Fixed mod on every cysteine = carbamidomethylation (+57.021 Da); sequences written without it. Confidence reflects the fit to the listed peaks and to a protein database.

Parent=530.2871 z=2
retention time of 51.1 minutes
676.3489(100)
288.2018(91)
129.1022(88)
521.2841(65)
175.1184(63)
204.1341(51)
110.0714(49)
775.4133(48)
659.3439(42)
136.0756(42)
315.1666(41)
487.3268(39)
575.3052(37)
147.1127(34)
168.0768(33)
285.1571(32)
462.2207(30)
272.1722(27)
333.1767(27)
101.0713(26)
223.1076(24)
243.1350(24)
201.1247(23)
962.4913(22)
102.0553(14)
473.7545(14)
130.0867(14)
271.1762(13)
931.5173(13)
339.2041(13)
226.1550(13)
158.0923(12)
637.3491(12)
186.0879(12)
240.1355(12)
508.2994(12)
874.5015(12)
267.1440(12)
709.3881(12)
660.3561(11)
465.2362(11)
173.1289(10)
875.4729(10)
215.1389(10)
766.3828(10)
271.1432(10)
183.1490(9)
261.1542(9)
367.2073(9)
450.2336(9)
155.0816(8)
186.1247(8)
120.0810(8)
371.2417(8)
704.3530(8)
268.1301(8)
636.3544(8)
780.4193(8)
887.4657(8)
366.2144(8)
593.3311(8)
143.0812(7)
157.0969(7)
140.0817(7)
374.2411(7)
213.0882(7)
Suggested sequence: QGVVTLEEGK
Probability: 99%
Modifications: none
Chemical formula: C45H78N12O17
Monoisotopic mass: 1058.5608 Da
Explained intensity: 55%
Backbone bonds with an ion: 9 of 9
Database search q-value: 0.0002
Residues whose order the peaks leave open: none
Peak assignments:
  101.0713 a1
  102.0553 imm. E
  129.1022 y1-H2O
  130.0867 y1-NH3
  147.1127 y1
  157.0969 internal-GV
  158.0923 a2
  168.0768 b2-H2O
  173.1289 internal-VT-CO
  186.0879 b2
  186.1247 y2-H2O
  201.1247 internal-VT
  204.1341 y2
  215.1389 internal-TL
  243.1350 internal-LE
  267.1440 b3-H2O
  268.1301 b3-NH3
  285.1571 b3
  315.1666 y3-H2O
  333.1767 y3
  366.2144 b4-H2O
  462.2207 y4
  521.2841 precursor-H2O 2+
  575.3052 y5
  676.3489 y6
  709.3881 b7-H2O
  775.4133 y7
  874.5015 y8
  931.5173 y9

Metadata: Digestion enzyme: trypsin. Spectrometer: Q Exactive.